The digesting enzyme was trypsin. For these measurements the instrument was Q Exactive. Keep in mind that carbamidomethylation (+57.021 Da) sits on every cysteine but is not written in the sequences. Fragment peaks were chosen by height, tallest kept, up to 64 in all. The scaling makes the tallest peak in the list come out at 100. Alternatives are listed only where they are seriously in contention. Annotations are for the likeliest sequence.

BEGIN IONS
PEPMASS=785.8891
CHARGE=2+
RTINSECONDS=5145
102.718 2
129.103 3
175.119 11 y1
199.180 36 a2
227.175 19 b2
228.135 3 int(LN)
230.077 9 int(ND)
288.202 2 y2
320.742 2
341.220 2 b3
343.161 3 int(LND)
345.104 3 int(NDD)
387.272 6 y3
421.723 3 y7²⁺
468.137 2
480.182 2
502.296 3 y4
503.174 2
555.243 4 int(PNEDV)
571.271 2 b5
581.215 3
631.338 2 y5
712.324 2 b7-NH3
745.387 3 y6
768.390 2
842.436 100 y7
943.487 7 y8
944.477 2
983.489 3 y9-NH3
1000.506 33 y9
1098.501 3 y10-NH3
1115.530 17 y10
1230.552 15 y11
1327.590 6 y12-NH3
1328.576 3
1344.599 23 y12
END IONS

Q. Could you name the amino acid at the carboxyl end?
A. Arginine, i.e. R.

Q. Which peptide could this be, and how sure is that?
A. {"LLNDDGTPNEDVIR": "99%"}

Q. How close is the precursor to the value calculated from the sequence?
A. Calculation gives m/z 785.8890, hence an error of +0.1 ppm.